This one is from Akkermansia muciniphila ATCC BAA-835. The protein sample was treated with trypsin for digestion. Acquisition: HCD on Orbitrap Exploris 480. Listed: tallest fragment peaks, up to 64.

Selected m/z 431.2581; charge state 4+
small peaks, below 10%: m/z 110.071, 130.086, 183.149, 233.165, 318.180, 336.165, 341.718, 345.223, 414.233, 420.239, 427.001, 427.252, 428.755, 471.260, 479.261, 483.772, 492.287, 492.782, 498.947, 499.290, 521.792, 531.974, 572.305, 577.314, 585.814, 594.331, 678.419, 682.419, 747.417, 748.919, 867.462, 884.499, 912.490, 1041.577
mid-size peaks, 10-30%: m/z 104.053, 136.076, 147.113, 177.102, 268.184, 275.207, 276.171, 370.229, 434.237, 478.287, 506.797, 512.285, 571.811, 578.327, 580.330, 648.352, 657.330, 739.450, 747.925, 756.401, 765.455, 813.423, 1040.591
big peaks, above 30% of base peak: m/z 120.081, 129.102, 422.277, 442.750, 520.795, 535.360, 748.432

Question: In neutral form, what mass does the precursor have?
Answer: M = (m/z − 1.00728) × 4 = 1721.003 Da.

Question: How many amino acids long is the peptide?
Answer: The peptide is 16 residues long.

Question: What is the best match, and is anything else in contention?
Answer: KVSDRLAGGVGFLFKK, near certain, 99%

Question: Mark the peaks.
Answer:
y1	147.113
y2	275.207
y3	422.277
y4	535.360
y4^2	268.184
y5^2	341.718
y6	739.450
y6^2	370.229
y14^2	747.925
y14^3	498.947
y15^3	531.974
b9	884.499
b9^2	442.750
b10^2	492.287
b11	1040.591
b11^2	520.795
b12^2	594.331
y1-18	129.102
y1-17	130.086
b9-17	867.462
b9-17^2	434.237
b10-17^2	483.772
b11-17^2	512.285
b12-17^2	585.814
p-17^4	427.001
internal-FK	276.171
internal-GFL	318.180
Imm-F	120.081
p-17^4 M+1	427.252